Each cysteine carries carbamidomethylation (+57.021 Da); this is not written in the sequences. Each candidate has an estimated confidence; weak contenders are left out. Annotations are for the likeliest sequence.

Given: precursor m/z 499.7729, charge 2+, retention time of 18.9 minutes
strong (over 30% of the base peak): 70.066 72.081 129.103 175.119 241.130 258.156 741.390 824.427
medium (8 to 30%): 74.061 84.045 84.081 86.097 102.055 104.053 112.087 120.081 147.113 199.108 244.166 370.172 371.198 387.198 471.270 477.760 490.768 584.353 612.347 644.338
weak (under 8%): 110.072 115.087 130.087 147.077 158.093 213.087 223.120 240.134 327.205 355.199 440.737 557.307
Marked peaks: y1 (175.119); y3 (387.198); y5 (557.307); y6 (644.338); y7 (741.390); y7^2 (371.198); b2 (258.156); b6 (612.347); b8 (824.427); y1-17 (158.093); y3-17 (370.172); y8-17^2 (440.737); b2-17 (241.130); a1 (74.061); a6 (584.353); parent-18^2 (490.768); internal PD (213.087); internal PSGI (355.199); immonium P (70.066); immonium L/I (86.097); immonium R-17 (112.087)
Proposed peptide: TRPSGIPDR
Chance of being right: 99%
Mods: none | Molecular formula: C41H71N15O14 | Precursor error: +0.8 ppm | Explained intensity: 69% | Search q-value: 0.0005 | Cleavage: one end was not made by the enzyme

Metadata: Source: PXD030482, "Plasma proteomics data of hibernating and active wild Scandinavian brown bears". The sample derives from Ursus arctos arctos. Experimental condition: material: blood plasma (EDTA); extract: 50K MWCO filter permeate. Digest: trypsin. The measurements used Q Exactive HF as the mass spectrometer and HCD for fragmentation.